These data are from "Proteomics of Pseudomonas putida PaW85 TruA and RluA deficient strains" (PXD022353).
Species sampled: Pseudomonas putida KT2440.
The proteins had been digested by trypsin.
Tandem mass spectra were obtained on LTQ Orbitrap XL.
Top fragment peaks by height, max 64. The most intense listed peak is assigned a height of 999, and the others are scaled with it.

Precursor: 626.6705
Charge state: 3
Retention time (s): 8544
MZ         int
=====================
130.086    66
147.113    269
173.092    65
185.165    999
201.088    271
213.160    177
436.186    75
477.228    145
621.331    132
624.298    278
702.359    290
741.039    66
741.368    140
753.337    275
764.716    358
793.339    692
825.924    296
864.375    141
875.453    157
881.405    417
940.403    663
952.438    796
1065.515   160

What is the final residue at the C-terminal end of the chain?
K, lysine.

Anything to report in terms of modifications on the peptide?
No modification to report.

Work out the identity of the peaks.
y1-NH3 130.086; y1 147.113; y4 477.228; y5 624.298; y6 753.337; y14^2 825.924; y7-NH3 864.375; y15^2 875.453; y7 881.405; y8 952.438; y9 1065.515

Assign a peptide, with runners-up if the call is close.
KVESIKQIAQEFSNEK
Conf.: near certain, 99%